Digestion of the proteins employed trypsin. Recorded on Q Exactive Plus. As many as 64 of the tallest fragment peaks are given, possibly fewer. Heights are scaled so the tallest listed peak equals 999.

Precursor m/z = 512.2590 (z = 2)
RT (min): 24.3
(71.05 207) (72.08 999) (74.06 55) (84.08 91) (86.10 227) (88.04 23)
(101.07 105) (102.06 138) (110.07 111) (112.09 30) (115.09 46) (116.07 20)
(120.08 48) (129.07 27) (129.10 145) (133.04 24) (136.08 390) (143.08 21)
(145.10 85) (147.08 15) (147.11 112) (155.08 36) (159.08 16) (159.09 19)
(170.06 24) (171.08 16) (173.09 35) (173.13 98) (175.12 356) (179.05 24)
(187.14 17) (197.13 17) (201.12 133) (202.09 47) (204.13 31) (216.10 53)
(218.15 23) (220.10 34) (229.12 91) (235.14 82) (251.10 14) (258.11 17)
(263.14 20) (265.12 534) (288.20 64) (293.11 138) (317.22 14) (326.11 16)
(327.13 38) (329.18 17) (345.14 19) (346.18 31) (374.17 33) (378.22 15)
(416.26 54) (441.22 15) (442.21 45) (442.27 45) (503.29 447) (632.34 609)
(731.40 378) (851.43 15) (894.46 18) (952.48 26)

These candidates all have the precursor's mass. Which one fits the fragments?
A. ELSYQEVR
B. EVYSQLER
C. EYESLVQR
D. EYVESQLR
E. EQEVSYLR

Candidate D, EYVESQLR. b and y ions matched to peaks: 2 for A, 4 for B, 4 for C, 8 for D and 4 for E.

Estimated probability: 0.99
Fragment assignments: 72.08 (Imm-V), 86.10 (Imm-L/I), 101.07 (Imm-Q), 102.06 (a(1)), 112.09 (Imm-R-NH3), 136.08 (Imm-Y), 175.12 (y(1)), 201.12 (int(VE-CO)), 216.10 (int(SQ)), 229.12 (int(VE)), 235.14 (int(YV-CO)), 263.14 (int(YV)), 265.12 (a(2)), 288.20 (y(2)), 293.11 (b(2)), 327.13 (int(ESQ-H2O)), 329.18 (int(SQL)), 345.14 (int(ESQ)), 374.17 (b(3)-H2O), 416.26 (y(3)), 503.29 (y(4)), 632.34 (y(5)), 731.40 (y(6)), 894.46 (y(7))